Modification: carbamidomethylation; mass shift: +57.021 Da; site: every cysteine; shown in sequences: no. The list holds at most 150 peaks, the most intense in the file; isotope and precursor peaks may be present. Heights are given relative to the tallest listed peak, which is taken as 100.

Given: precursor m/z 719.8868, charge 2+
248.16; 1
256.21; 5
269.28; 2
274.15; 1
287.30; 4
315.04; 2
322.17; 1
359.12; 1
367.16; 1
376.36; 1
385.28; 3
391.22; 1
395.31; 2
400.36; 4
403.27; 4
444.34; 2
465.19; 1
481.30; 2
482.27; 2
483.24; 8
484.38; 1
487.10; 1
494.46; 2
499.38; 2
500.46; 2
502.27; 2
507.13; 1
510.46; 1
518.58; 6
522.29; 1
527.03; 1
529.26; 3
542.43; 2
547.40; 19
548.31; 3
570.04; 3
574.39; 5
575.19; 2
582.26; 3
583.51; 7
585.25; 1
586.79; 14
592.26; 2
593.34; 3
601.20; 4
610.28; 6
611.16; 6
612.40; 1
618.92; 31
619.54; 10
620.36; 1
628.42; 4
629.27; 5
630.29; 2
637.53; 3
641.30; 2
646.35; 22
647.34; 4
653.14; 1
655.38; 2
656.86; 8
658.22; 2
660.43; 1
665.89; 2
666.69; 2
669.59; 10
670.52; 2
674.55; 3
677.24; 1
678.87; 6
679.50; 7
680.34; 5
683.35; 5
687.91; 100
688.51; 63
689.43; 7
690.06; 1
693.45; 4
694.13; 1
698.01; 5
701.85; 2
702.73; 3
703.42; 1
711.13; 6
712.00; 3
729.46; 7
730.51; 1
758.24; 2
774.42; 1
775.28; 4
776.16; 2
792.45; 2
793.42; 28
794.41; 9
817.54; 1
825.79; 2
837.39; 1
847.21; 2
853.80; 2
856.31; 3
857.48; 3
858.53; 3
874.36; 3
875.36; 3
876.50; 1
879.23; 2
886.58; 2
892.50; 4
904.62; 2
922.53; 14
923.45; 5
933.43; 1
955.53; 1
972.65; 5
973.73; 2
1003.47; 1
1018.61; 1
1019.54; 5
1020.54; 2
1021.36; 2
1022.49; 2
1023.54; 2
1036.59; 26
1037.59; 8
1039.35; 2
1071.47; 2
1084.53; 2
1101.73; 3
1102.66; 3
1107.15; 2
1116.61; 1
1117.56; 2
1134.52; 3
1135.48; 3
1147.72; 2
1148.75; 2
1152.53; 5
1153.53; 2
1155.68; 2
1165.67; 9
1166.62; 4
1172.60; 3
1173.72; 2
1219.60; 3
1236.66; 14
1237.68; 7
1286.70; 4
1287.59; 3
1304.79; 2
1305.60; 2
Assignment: TTAENEFVM[+15.9949]LK[+6.0201]K[+6.0201]
Estimated probability: 0.99
Could also be: -
Modifications: oxidation on M9, a heavy SILAC label on K11 and a heavy SILAC label on K12
Error: +1.0 ppm
Share of listed intensity explained: 37%
Backbone bonds with an ion: 9 of 11
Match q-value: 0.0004
Observed mass: 1437.759 Da
Residues the ladder does not order: E6-V8
Labelled peaks: 256.21 (b3-H2O) | 287.30 (y2) | 400.36 (y3) | 403.27 (b4) | 547.40 (y4) | 548.31 (y4 isotope) | 618.92 (y10++) | 628.42 (y5-H2O) | 629.27 (b6-NH3) | 630.29 (b6-NH3 isotope) | 646.35 (y5 or b6) | 669.59 (y11++) | 775.28 (b7-H2O) | 776.16 (b7-H2O isotope) | 793.42 (y6 or b7) | 874.36 (b8-H2O) | 875.36 (b8-NH3) | 876.50 (b8-NH3 isotope) | 892.50 (b8) | 904.62 (y7-H2O) | 922.53 (y7) | 923.45 (y7 isotope) | 1019.54 (y8-NH3) | 1020.54 (y8-NH3 isotope) | 1036.59 (y8) | 1037.59 (y8 isotope) | 1039.35 (b9) | 1134.52 (b10-H2O) | 1152.53 (b10) | 1153.53 (b10 isotope) | 1165.67 (y9) | 1166.62 (y9 isotope) | 1219.60 (y10-NH3) | 1236.66 (y10) | 1237.68 (y10 isotope) | 1286.70 (b11) | 1287.59 (b11 isotope)

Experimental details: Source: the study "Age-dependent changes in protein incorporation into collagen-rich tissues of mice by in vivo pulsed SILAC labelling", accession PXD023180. Species sampled: Mus musculus. Protease used: trypsin. Peptides were fragmented with CID. Low-resolution MS/MS; allow 0.5 m/z on fragment masses.